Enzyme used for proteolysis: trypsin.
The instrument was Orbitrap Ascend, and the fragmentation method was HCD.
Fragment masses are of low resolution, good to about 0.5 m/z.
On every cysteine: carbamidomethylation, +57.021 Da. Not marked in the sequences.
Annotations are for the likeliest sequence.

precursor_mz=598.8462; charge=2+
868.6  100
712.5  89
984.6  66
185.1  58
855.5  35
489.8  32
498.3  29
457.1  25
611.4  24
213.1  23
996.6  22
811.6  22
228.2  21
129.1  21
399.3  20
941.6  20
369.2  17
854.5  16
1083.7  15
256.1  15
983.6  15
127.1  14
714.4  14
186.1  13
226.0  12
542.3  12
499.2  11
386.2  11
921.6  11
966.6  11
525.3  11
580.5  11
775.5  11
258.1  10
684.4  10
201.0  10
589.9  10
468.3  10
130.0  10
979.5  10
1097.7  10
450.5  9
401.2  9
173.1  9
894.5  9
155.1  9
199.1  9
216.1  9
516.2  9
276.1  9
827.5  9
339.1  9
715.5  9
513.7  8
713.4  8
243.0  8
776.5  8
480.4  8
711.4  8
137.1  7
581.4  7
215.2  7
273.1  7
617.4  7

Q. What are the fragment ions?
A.
mz,ion
185.1,y(1) +R(+10.01)
399.3,y(3) +VD
498.3,y(4) +V
611.4,y(5) +L
712.5,y(6) +T
811.6,y(7) +V
868.6,y(8) +G
996.6,y(9) +Q
1083.7,y(10) +S
201.0,b(2) +LS
386.2,b(4) +QG
480.4,y(4)-H2O
489.8,y(9)-H2O++
369.2,b(4)-NH3
468.3,b(5)-NH3
173.1,a(2)
589.9,prec-H2O++
499.2,y(4) isotope
713.4,y(6) isotope

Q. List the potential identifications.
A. LSQGVTLVVDR(+10.01)
Conf.: confident
Alternative assignments: none

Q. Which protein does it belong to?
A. Thymidylate kinase (DTYMK, P23919), residues 87 to 97.

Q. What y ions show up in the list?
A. y1, y3, y4, y5, y6, y7, y8, y9 and y10.

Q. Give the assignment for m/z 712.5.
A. Ion y(6) is the peak at m/z 712.5: the last 6 residues (TLVVDR), charge 1+.

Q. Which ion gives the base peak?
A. It is y(8) at m/z 868.6: the last 8 residues (GVTLVVDR), charge 1+.